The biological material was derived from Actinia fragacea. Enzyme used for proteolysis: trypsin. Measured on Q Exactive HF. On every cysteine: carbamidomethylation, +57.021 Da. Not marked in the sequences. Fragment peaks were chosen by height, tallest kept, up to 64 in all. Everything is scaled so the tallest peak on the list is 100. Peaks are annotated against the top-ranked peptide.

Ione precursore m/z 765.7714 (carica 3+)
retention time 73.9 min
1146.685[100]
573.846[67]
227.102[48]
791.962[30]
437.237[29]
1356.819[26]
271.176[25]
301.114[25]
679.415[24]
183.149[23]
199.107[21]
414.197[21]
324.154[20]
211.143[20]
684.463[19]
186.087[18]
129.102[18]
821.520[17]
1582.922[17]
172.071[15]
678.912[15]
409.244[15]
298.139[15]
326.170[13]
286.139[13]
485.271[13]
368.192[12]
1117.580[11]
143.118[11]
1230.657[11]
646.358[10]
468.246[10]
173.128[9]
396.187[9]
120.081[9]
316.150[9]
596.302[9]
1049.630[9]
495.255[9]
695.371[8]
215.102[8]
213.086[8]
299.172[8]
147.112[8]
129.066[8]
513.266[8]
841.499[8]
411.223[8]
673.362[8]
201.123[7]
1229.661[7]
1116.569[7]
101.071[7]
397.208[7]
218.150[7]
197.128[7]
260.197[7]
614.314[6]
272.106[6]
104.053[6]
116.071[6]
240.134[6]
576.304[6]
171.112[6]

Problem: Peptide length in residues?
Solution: It contains 22 residues.

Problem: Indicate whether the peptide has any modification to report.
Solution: None.

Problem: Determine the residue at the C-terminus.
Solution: Lysine, K.

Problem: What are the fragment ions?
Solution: y10 (1146.685); y10(2+) (573.846); internal PE (227.102); y14(2+) (791.962); internal PEPI (437.237); y12 (1356.819); a4 (271.176); y12(2+) M+1 (679.415); internal PI-CO (183.149); internal PE-CO (199.107); b5 (414.197); internal PEP (324.154); internal PI (211.143); y6 (684.463); b3 (186.087); y1-H2O (129.102); y7 (821.520); y14 (1582.922); y12(2+) (678.912); internal DVT-H2O (298.139); internal VPE (326.170); internal GLD (286.139); a6 (485.271); internal GL-CO (143.118); internal VT-CO (173.128); b5-H2O (396.187); internal DVT (316.150); b7-H2O (596.302); y9 (1049.630); b6-H2O (495.255); b8-H2O (695.371); internal DV (215.102); b4 (299.172); y1 (147.112); b2 (129.066); b6 (513.266); y15(2+) (841.499); internal PIPLDH (673.362); internal VT (201.123); a2 (101.071); internal VP (197.128); y2 (260.197); b7 (614.314); internal GL (171.112)

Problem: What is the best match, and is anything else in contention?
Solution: GAGLDVTVPEPIPLDHPLLTLK
Confidence in the match: 0.99

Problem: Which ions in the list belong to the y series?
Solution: y1, y2, y6, y7, y9, y10, y12, y14 and y15.